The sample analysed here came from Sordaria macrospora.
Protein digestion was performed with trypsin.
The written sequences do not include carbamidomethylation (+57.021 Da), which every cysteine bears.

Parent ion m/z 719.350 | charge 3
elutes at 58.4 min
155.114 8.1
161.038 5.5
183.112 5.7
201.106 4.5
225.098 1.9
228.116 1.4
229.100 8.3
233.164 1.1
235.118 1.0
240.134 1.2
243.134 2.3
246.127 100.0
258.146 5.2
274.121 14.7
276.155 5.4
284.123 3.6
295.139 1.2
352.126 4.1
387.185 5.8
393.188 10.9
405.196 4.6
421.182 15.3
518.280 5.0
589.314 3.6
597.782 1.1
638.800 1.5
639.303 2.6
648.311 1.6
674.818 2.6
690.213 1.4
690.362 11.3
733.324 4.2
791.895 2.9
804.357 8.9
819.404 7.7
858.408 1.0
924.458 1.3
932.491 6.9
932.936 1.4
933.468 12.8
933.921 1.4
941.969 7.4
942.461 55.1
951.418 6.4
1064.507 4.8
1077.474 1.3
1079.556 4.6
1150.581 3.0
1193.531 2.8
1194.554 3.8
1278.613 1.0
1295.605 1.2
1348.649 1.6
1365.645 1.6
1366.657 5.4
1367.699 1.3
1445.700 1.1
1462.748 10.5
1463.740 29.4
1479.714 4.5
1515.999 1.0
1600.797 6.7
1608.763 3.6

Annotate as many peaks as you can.
276.155 is y2 +EK, 405.196 is y3 +E, 518.280 is y4 +L, 589.314 is y5 +A, 690.362 is y6 +T, 819.404 is y7 +E, 932.491 is y8 +L, 1079.556 is y9 +F, 1150.581 is y10 +A, 1462.748 is y13 +PSQ, 941.969 is y17²⁺, 274.121 is b2 +CL, 1077.474 is b10, 258.146 is y2-H2O, 387.185 is y3-H2O, 1348.649 is y12-NH3, 1445.700 is y13-NH3, 791.895 is y14-NH3²⁺, 246.127 is a2, 235.118 is internal-HP, 243.134 is internal-LE, 284.123 is internal-PAD, 421.182 is internal-PADH

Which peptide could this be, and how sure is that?
1. CLPADHPSQAFLETALEEK, 0.99

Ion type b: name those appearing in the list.
b2 and b10.

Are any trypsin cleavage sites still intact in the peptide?
No missed cleavages.

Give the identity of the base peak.
The ion a2 accounts for m/z 246.127: the first 2 residues (CL), charge 1+, minus CO.

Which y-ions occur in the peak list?
y2, y3, y4, y5, y6, y7, y8, y9, y10, y13 and y17.